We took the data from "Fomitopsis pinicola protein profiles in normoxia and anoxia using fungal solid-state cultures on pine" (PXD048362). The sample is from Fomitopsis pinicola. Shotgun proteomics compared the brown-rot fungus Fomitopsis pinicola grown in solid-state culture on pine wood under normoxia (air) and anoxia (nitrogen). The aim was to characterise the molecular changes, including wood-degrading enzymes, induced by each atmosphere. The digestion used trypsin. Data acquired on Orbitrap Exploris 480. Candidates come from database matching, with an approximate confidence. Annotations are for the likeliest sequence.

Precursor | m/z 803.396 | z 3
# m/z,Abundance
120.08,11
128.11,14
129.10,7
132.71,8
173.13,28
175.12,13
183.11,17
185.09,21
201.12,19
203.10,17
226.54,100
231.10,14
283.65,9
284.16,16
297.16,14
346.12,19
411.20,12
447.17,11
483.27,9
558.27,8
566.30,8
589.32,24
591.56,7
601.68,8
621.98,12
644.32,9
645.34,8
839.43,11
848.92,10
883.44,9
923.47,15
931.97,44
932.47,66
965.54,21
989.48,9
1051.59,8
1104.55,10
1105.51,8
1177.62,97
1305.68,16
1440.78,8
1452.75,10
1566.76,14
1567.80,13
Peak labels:
* 175.12 = y1
* 566.30 = y4
* 283.65 = y4^2+
* 965.54 = y8
* 483.27 = y8^2+
* 1177.62 = y10
* 589.32 = y10^2+
* 1305.68 = y11
* 1452.75 = y12
* 883.44 = y15^2+
* 931.97 = y16^2+
* 989.48 = y17^2+
* 1104.55 = y19^2+
* 201.12 = b2
* 839.43 = y14-NH3^2+
* 923.47 = y16-NH3^2+
* 183.11 = b2-H2O
* 284.16 = b3-H2O
* 173.13 = a2
* 185.09 = TT-H2O internal
* 203.10 = TT internal
* 231.10 = TE internal
* 297.16 = PAQ internal
* 346.12 = TED internal
* 411.20 = PAQN internal
* 447.17 = TTED internal
* 558.27 = PAQNF internal
* 120.08 = immonium F
* 932.47 = y16^2+ isotope
Possible peptides:
1. VTTEDPAQNFQPDTGKIEVYR [secure]
Mods: none
Explained intensity: 71%
Cleavages seen: 10 of 20
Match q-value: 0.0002
Observed mass: 2407.166 Da
Order taken from the database: V1-T2, T3-E4, A7-N9, P12-D13, T14-I17, E18-Y20